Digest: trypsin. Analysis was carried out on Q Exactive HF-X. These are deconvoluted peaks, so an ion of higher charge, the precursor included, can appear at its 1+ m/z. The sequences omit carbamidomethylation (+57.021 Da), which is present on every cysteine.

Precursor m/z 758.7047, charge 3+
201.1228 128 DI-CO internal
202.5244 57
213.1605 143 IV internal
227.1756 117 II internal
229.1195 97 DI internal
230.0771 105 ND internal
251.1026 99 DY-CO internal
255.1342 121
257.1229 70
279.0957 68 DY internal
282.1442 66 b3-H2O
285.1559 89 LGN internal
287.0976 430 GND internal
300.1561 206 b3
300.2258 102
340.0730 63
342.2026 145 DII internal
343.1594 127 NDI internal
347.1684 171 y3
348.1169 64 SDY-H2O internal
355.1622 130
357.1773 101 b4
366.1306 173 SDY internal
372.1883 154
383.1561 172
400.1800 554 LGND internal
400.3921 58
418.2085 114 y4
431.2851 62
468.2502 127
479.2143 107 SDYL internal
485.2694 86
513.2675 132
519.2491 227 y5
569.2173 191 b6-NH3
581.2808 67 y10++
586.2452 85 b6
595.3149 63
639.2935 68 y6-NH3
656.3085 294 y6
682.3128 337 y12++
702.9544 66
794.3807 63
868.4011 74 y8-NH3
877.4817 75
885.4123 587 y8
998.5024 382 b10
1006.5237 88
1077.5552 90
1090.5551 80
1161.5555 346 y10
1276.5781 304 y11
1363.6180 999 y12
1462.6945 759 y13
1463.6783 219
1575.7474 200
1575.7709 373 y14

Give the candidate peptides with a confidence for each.
- DALGNDIIVSDYLQTHTAGDR (99%)

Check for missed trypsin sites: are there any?
Zero.

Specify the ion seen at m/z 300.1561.
The peak at m/z 300.1561 is the ion b3, which here means the first 3 residues (DAL), charge 1+.

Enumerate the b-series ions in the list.
b3, b4, b6 and b10.

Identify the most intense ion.
Peak at m/z 1363.6180, assigned y12: the last 12 residues (SDYLQTHTAGDR), charge 1+.